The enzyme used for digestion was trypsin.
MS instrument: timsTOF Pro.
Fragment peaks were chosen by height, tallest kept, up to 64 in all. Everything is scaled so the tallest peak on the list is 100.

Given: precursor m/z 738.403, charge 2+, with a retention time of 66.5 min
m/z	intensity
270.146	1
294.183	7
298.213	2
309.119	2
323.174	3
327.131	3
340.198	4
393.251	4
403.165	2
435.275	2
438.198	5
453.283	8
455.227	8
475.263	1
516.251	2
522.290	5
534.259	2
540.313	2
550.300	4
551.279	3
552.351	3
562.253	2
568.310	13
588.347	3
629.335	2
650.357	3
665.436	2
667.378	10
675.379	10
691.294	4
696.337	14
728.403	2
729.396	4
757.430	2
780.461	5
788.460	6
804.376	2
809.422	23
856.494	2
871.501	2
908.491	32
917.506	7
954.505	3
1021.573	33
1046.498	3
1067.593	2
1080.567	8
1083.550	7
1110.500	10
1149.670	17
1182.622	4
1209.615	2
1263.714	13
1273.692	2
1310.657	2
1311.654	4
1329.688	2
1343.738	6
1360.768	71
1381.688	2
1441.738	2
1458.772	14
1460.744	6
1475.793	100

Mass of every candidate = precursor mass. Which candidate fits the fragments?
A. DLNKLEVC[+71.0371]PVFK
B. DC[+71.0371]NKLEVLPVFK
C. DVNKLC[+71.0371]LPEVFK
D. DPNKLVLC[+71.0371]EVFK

D; DPNKLVLC[+71.0371]EVFK. Looking at matched b and y ions, we get 6 for A, 6 for B, 8 for C and 19 for D.

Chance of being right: 0.99
Peak assignments: 294.18: y2, 309.12: b3-H2O, 327.13: b3, 340.20: int. PNK, 393.25: y3, 403.17: int. C[+71.0371]EV, 438.20: b4-NH3, 453.28: int. PNKL, 455.23: b4, 516.25: int. VLC[+71.0371]E, 522.29: y4, 540.31: a5, 550.30: b5-H2O, 551.28: b5-NH3, 552.35: int. PNKLV, 568.31: b5, 650.36: b6-NH3, 665.44: int. PNKLVL, 667.38: b6, 696.34: y5, 729.40: precursor-H2O(2+), 780.46: b7, 809.42: y6, 908.49: y7, 954.51: b8, 1021.57: y8, 1083.55: b9, 1149.67: y9, 1182.62: b10, 1263.71: y10, 1329.69: b11, 1343.74: y11-NH3, 1360.77: y11, 1475.79: precursor